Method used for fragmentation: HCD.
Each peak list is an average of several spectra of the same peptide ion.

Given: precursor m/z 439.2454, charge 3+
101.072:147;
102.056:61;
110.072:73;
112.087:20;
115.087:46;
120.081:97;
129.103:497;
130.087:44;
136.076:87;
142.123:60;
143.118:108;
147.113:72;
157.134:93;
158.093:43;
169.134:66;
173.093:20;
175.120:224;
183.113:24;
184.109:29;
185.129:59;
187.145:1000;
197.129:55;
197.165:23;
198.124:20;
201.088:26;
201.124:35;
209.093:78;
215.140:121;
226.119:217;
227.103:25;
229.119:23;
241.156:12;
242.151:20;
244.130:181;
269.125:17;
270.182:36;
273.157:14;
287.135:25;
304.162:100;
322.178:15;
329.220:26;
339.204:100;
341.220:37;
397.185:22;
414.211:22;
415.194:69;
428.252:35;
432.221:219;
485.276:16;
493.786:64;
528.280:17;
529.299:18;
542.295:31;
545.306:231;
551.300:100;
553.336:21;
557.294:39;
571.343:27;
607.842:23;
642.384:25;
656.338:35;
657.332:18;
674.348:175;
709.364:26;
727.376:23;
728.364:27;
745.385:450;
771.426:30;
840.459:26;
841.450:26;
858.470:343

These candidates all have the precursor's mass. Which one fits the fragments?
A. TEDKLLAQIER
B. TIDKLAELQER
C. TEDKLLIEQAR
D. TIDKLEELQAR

TIDKLAELQER, option B. Matches among the b and y ions: 6 for A, 15 for B, 2 for C and 8 for D.

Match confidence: 99%
Identified fragments: y1+ = 175.120 | y2+ = 304.162 | y3+ = 432.221 | y4+ = 545.306 | y4++ = 273.157 | y5+ = 674.348 | y6+ = 745.385 | y7+ = 858.470 | y8++ = 493.786 | y9++ = 551.300 | y10++ = 607.842 | b2+ = 215.140 | b5+ = 571.343 | b6+ = 642.384 | b7+ = 771.426 | y1-NH3+ = 158.093 | y2-NH3+ = 287.135 | y3-H2O+ = 414.211 | y3-NH3+ = 415.194 | y4-NH3+ = 528.280 | y5-H2O+ = 656.338 | y6-H2O+ = 727.376 | y6-NH3+ = 728.364 | y7-H2O+ = 840.459 | y7-NH3+ = 841.450 | y8-NH3++ = 485.276 | y9-H2O++ = 542.295 | b2-H2O+ = 197.129 | b5-H2O+ = 553.336 | a2+ = 187.145 | internal-LA-CO = 157.134 | internal-AE-CO = 173.093 | internal-LA = 185.129 | internal-AE = 201.088 | internal-ID-CO = 201.124 | internal-ID = 229.119 | internal-LQ = 242.151 | internal-DK = 244.130 | internal-DKLA = 428.252 | Q immonium = 101.072 | E immonium = 102.056 | R-NH3 immonium = 112.087 | y5-H2O+ isotope = 657.332